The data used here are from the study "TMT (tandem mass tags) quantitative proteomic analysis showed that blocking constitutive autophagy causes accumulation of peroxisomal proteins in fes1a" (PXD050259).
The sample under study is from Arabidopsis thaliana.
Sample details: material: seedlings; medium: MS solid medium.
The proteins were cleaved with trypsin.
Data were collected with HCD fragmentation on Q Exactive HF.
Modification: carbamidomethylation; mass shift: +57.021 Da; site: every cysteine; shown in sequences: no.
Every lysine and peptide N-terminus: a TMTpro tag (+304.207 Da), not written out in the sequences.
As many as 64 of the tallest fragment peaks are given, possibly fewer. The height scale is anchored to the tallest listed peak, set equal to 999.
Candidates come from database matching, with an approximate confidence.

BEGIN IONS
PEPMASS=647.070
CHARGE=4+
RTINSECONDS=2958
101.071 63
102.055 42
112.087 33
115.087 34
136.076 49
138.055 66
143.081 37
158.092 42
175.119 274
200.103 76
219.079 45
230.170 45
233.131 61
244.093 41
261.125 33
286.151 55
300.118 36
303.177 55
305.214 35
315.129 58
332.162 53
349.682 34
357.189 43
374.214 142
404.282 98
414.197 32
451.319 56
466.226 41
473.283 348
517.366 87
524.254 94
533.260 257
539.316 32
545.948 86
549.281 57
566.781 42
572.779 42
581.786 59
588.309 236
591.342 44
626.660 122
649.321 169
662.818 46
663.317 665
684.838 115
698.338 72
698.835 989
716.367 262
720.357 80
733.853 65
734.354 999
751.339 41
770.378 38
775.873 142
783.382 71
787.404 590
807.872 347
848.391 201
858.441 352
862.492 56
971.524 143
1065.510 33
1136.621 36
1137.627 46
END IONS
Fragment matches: y1 +R (175.119); y2 +Q (303.177); y3 +A (374.214); y4 +V (473.283); y5 +D (588.309); y6 +Q (716.367); y7 +A (787.404); y8 +A (858.441); y9 +L (971.524); b7 (1065.510); b7++ (533.260); b8++ +P (581.786); b9++ +Y (663.317); b10++ +A (698.835); b11++ +A (734.354); b12++ +M[+15.9949] (807.872); y1-NH3 (158.092); y2-NH3 (286.151); y3-NH3 (357.189); y6-H2O++ (349.682); y7-NH3 (770.378); b7-H2O++ (524.254); b8-H2O++ (572.779); AA-CO internal (115.087); AA internal (143.081); AQ internal (200.103); AM[+15.9949] internal (219.079); QD internal (244.093); PY internal (261.125); AQD internal (315.129); PYA internal (332.162); AQDV internal (414.197); immonium Q (101.071); immonium E (102.055); immonium R-NH3 (112.087); immonium Y (136.076); whole tag (305.214)
Top candidate: ADRDESSPYAAM[+15.9949]LAAQDVAQR (near certain)
PTMs: oxidation on M12
Calculated monoisotopic mass: 2584.2512 Da
Intensity explained: 77%
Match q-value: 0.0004
Neutral mass: 2584.251 Da